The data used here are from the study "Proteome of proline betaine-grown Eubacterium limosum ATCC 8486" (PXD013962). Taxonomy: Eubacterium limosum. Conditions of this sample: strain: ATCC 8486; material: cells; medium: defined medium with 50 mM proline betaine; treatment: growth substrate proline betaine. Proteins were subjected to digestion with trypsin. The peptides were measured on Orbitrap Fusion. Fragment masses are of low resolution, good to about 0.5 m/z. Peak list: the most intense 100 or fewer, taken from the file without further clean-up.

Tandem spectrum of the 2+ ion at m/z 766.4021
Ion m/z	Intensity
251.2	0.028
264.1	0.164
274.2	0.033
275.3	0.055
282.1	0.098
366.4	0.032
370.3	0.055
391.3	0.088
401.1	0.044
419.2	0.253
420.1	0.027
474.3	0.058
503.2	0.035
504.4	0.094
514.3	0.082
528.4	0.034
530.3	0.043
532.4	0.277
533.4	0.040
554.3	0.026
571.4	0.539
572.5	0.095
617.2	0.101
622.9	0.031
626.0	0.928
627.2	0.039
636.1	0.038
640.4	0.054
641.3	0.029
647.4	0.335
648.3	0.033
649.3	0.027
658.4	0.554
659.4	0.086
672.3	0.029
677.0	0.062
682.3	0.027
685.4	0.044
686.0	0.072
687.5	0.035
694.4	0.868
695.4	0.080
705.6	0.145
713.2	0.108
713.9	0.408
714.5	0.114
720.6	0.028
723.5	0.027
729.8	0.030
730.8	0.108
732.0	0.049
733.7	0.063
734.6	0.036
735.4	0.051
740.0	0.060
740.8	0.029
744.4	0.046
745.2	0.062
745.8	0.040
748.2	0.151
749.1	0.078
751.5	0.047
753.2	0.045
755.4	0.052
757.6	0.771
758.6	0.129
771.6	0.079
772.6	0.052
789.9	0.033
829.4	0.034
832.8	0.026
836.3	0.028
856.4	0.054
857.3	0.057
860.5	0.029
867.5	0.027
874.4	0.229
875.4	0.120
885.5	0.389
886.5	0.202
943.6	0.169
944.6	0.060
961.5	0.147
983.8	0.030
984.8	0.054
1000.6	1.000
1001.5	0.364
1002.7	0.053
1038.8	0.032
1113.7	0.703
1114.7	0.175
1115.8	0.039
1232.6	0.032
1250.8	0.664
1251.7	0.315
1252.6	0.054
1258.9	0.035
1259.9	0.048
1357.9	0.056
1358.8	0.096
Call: SGHHIDNLSPSIVR
Confidence in the match: 99%
Theoretical neutral mass: 1530.7903 Da
Error: -0.4 ppm
Matched intensity: 75%
Backbone bonds with an ion: 11 of 13
Neutral mass: 1530.790 Da
Peak labels:
y2+	274.2
y4+	474.3
y5+	571.4
y6+	658.4
y7+	771.6
y8+	885.5
y9+	1000.6
y10+	1113.7
y11+	1250.8
y11++	626.0
y12++	694.4
b3+	282.1
b4+	419.2
b5+	532.4
b6+	647.4
b8+	874.4
b9+	961.5
b13+	1357.9
y3-NH3+	370.3
y5-NH3+	554.3
y8-H2O+	867.5
b3-H2O+	264.1
b4-H2O+	401.1
b5-H2O+	514.3
b7-NH3+	744.4
b8-H2O+	856.4
b9-H2O+	943.6
a4+	391.3
a5+	504.4
precursor-H2O++	757.6
b4+ 13C	420.1
b5+ 13C	533.4
y5+ 13C	572.5
b6+ 13C	648.3
y6+ 13C	659.4
b8+ 13C	875.4
y8+ 13C	886.5
b9-H2O+ 13C	944.6
y9+ 13C	1001.5
y10+ 13C	1114.7
y11+ 13C	1251.7